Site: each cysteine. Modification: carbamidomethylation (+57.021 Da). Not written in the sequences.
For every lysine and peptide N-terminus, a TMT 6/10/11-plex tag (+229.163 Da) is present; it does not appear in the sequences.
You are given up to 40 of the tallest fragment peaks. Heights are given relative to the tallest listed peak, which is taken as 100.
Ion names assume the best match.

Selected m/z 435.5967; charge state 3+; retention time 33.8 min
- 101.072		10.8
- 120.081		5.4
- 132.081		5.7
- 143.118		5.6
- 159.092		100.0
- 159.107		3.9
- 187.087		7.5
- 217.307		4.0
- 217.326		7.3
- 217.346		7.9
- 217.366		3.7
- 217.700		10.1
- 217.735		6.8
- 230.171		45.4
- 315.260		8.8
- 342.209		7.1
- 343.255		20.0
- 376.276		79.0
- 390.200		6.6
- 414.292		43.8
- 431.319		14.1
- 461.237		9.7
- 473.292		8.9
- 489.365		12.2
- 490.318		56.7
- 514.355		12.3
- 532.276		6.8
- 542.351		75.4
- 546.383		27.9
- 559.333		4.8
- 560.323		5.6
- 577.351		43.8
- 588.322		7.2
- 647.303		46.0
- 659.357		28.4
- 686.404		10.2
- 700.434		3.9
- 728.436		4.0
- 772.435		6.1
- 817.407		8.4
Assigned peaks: 159.092 Imm-W | 376.276 y1 | 542.351 b3 | 490.318 y2 | 230.171 whole tag | 577.351 y3 | 414.292 b2 | 343.255 b1 | 514.355 a3 | 101.072 Imm-Q | 473.292 y2-NH3 | 315.260 a1 | 560.323 y3-NH3 | 728.436 b4 | 700.434 a4
Suggested sequence: LAQWSNK
ID confidence: near certain
Modifications: only the fixed ones
Elemental formula: C54[13C]8H99N13[15N]2O15
Precursor error: +2.2 ppm
Matched intensity: 66%
Precursor neutral mass: 1303.768 Da
Residues whose order the peaks leave open: none

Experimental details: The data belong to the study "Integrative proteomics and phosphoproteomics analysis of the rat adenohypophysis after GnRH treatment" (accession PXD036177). Sample from Rattus norvegicus. The sample: material: adenohypophysis; multiplexed conditions: negative control and GnRH (gonadorelin) treated. The protein sample was treated with trypsin for digestion. Measured on Q Exactive HF (HCD).